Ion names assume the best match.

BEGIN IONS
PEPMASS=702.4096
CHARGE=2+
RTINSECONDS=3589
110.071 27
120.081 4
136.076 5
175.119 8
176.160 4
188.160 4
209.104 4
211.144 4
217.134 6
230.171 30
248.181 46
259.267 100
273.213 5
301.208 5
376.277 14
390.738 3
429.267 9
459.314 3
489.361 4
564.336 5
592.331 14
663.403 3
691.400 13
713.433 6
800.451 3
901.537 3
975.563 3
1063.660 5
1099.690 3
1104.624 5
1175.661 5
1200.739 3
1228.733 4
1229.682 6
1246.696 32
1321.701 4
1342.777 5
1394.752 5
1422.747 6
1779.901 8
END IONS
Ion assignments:
175.119  y1
713.433  y6
975.563  y8
301.208  b1
429.267  b2
592.331  b3
691.400  b4
901.537  b6
273.213  a1
564.336  a3
663.403  a4
136.076  imm(Y)
230.171  cleaved tag
Peptide call: [+229.1629]-AQYVPLLSQR
Estimated confidence: 0.99
Modified residues: a TMT 6/10/11-plex tag on the N-terminus; Formula: C61[13C]4H107N16[15N]O17; Matched intensity: 26%; Bonds covered: 6 of 9; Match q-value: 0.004; Source protein: Putative isomerase YitF (yitF, O06741); Measured neutral mass: 1402.805 Da

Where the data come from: Source species: Bacillus subtilis PY79. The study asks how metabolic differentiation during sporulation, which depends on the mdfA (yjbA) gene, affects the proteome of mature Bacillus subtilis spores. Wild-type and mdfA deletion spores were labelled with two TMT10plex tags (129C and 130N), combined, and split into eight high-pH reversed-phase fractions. The sample: strain: PY79; material: mature spores; extract: high pH reversed-phase peptide fraction; fraction: 6. Digest: trypsin. These spectra were measured on Orbitrap Fusion.